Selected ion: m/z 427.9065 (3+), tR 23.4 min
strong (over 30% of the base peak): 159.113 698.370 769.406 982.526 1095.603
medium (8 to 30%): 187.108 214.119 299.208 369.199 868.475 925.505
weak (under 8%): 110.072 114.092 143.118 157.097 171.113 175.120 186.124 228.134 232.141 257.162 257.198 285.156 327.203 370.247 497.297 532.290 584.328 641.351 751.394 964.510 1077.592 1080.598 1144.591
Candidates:
1. SVIGGVAGGSKHGR, firm, 99%
Chemical formula: C53H92N20O17; Calculated monoisotopic mass: 1280.6949 Da; Source protein: Puromycin-sensitive aminopeptidase (NPEPPS, P55786); Position in protein: 811-824; Protein's organism: Homo sapiens; Observed mass: 1280.698 Da; Residues the ladder does not order: S1-V2, A7-G9
Ions assigned: imm. H 110.072; IG-CO internal 143.118; GV internal 157.097; a2 159.113; IG internal 171.113; y1 175.120; b2 187.108; GGV internal 214.119; IGG internal 228.134; y2 232.141; GGVA internal 285.156; VIGG internal 327.203; y3 369.199; y4 497.297; y5 584.328; precursor^2+ 641.351; y8-H2O 751.394; y8 769.406; y9 868.475; y10 925.505; y11-H2O 964.510; y11 982.526; y12-H2O 1077.592; y12 1095.603

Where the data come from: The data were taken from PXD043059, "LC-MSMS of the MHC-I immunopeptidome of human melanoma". Species of origin: Homo sapiens. Protease treatment was omitted before the peptides were measured. Run on orbitrap.